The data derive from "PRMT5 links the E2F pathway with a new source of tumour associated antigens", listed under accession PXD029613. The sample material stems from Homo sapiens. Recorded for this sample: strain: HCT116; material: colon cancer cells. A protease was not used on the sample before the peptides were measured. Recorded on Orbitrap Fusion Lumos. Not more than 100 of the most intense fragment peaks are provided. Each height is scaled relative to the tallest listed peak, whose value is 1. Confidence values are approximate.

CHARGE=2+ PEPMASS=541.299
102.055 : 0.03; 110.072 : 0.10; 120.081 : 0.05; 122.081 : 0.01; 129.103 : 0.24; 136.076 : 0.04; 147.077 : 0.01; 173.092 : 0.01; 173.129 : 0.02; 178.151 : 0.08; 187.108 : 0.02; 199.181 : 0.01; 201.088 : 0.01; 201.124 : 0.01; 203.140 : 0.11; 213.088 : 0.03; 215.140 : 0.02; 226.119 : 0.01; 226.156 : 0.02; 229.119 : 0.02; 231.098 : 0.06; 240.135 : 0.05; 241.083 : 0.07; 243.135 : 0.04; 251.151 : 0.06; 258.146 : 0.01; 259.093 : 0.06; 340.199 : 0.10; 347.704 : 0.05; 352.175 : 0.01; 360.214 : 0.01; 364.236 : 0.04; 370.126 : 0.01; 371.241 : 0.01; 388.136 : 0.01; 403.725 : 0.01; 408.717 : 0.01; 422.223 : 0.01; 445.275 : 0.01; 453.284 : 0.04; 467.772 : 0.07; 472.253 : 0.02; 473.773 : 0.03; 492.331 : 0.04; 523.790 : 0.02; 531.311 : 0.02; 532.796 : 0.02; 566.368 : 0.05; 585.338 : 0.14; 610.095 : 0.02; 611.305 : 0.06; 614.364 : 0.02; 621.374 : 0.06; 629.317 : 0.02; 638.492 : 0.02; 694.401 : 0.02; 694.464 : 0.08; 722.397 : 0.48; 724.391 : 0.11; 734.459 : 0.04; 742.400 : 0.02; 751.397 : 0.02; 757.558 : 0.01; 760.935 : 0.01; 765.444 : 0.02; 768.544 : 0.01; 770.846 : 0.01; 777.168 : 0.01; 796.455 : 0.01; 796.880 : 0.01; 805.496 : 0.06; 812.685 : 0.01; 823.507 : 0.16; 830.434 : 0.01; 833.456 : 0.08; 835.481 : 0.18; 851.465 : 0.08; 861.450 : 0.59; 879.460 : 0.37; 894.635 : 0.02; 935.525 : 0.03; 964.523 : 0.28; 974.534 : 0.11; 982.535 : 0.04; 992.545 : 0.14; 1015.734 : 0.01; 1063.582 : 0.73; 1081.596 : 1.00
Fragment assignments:
a1	102.055
imm(H)	110.072
y2	203.140
a2	231.098
b2-H2O	241.083
b2	259.093
y3	340.199
internal LLH	364.236
b3-H2O	370.126
b3	388.136
y4	453.284
y8-H2O²⁺	467.772
internal KLLH	492.331
y5	566.368
b5-H2O	611.305
b5	629.317
y6	694.464
b6-H2O	724.391
b6	742.400
y7-H2O	805.496
y7	823.507
a7	851.465
b7-H2O	861.450
b7	879.460
y8-NH3	935.525
b8-H2O	974.534
b8	992.545
prec	1081.596
Interpretation: EEEKLLHLA (0.99)
PTMs: none
Calculated mass: 1080.5815 Da
Share of listed intensity explained: 52%
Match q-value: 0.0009
Protein: Cell division cycle 5-like protein (CDC5L, Q99459)
Organism: Homo sapiens
Neutral mass: 1080.583 Da
Order not fixed by the main ion series: none